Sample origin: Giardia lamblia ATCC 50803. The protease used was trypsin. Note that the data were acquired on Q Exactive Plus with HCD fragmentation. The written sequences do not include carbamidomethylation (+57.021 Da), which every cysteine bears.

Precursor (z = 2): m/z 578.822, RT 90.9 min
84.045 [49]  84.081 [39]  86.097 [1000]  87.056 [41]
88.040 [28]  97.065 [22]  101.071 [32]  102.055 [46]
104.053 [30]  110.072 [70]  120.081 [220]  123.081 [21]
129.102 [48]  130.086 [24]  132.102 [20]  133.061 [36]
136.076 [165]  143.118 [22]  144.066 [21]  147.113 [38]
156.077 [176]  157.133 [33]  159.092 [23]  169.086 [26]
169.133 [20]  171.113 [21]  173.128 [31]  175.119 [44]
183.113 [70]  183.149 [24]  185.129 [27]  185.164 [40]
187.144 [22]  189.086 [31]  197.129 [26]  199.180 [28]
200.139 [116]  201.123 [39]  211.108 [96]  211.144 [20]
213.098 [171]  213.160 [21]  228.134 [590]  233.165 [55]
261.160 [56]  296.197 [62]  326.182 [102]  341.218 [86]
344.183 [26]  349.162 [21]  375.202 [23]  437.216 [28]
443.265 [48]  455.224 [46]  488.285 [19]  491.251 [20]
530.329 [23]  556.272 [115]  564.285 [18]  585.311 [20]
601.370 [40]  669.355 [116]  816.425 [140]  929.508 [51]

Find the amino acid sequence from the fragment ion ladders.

Given a precursor m/z of 578.822 and a charge of 2+, the neutral mass equals 1155.629 Da.

Starting from water plus a proton (19.018), the y series reads from the C-terminus:
y1 156.077: +137.059 = H
y2 213.098: +57.021 = G
y3 326.182: +113.084 = L/I
y4 455.224: +129.042 = E
y5 556.272: +101.048 = T
y6 669.355: +113.083 = L/I
y7 816.425: +147.070 = F
y8 929.508: +113.083 = L/I
Interval from the last y ion to the full peptide (MH+): 227.13 = perhaps A + R, or L/I + N, or Q + V (order unknown)

b series read N-terminus first; origin at a proton (1.007):
b2 228.134: +227.127 = perhaps A + R, or L/I + N, or Q + V (order unknown)
b3 341.218: +113.084 = L/I
b4 488.285: +147.067 = F
b5 601.370: +113.085 = L/I

What the steps support is [227.127]LFLTELGH; they leave the rest open. I and L are not distinguished.

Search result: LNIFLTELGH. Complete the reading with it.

LN accounts for the 227.127 gap (calc. 227.127).
Whole peptide: calculated 1155.629 Da, measured 1155.629.

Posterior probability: 99%
Annotation:
immonium E-18 84.045
immonium L/I 86.097
immonium N 87.056
immonium E 102.055
immonium H 110.072
immonium F 120.081
internal LG-28 143.118
y1 156.077
internal LG 171.113
a2 200.139
b2-17 211.108
y2 213.098
b2 228.134
internal IF-28 233.165
internal IF 261.160
y3 326.182
b3 341.218
internal LTE 344.183
internal NIF 375.202
y4-18 437.216
y4 455.224
b4 488.285
internal FLTE 491.251
y5 556.272
b5 601.370
y6 669.355
y7 816.425
y8 929.508